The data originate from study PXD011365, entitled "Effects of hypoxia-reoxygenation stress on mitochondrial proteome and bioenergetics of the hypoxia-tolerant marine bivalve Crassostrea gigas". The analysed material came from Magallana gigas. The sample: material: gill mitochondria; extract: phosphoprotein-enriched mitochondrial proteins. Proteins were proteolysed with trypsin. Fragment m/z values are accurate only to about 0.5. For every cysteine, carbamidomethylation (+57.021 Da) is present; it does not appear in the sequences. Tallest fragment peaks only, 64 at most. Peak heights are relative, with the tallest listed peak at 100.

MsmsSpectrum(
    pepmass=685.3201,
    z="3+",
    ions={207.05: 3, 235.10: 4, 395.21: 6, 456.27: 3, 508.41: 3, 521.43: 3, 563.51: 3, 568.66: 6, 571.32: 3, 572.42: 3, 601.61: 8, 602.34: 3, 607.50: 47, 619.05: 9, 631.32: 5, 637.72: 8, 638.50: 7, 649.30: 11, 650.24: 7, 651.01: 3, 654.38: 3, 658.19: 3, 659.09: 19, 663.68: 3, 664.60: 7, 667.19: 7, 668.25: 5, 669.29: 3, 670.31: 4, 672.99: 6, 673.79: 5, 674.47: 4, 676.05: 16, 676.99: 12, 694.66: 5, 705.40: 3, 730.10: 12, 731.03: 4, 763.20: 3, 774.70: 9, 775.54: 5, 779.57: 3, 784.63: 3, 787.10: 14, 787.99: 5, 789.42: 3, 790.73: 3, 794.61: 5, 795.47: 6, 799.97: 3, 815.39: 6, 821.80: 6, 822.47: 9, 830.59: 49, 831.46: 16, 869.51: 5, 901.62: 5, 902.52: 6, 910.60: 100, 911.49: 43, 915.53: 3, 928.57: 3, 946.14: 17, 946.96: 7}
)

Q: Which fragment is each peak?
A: b2 = 235.10, b3 = 395.21, y9++ = 508.41, y16+++ = 607.50, y11++ = 637.72, b6-H2O = 649.30, b6 = 667.19, y13++ = 730.10, y14++ = 787.10, y15++ = 830.59, y16++ = 910.60, y8 = 928.57, y17++ = 946.14

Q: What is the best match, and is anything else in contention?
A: YACSNALMQSLHLSAMEK (0.99)

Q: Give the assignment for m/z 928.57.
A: You are looking at y8 at m/z 928.57, which corresponds to the last 8 residues (LHLSAMEK), charge 1+.

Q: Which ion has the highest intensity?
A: Assignment for m/z 910.60: y16++, i.e. the last 16 residues (CSNALMQSLHLSAMEK), charge 2+.